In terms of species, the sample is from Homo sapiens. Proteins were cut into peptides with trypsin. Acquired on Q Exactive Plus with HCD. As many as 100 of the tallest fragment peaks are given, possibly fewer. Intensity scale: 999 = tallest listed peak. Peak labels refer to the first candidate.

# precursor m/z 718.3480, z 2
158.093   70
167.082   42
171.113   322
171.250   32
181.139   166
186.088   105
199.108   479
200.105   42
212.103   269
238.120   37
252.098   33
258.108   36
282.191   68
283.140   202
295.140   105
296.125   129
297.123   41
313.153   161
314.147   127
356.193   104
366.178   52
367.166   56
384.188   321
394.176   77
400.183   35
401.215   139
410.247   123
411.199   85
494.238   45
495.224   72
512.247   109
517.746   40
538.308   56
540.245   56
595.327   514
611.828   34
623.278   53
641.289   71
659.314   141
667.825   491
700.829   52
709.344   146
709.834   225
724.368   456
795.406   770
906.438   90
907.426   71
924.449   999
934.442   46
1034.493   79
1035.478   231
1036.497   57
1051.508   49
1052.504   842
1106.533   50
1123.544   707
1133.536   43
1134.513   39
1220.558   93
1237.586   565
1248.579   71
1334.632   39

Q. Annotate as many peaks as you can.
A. 181.14 y1+, 282.19 y2+, 410.25 y3+, 538.31 y4+, 595.33 y5+, 724.37 y6+, 795.41 y7+, 924.45 y8+, 1052.50 y9+, 1123.54 y10+, 1237.59 y11+, 1334.63 y12+, 667.83 y12++, 199.11 b2+, 313.15 b3+, 384.19 b4+, 512.25 b5+, 641.29 b6+, 906.44 y8-H2O+, 907.43 y8-NH3+, 1034.49 y9-H2O+, 1035.48 y9-NH3+, 1220.56 y11-NH3+, 659.31 y12-NH3++, 295.14 b3-H2O+, 296.13 b3-NH3+, 366.18 b4-H2O+, 367.17 b4-NH3+, 494.24 b5-H2O+, 495.22 b5-NH3+, 623.28 b6-H2O+, 171.11 a2+, 356.19 a4+, 709.34 precursor-H2O++, 709.83 precursor-NH3++, 158.09 int(NA-CO), 186.09 int(NA), 200.11 int(AQ), 212.10 int(PN), 258.11 int(QE), 283.14 int(PNA), 314.15 int(NAQ), 400.18 int(AQEA), 411.20 int(PNAQ), 540.25 int(PNAQE)

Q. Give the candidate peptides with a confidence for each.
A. TPNAQEAEGQQTR[Label:13C(6)] (99%)

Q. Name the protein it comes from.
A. Spindlin-2A (SPIN2A, Q99865), residues 3 to 15 (not unique: other genes encoding it, 1).

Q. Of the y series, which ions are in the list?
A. y1, y2, y3, y4, y5, y6, y7, y8, y9, y10, y11 and y12.

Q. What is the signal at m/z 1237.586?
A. The peak at m/z 1237.586 is the ion y11+, which here means the last 11 residues (NAQEAEGQQTR), charge 1+.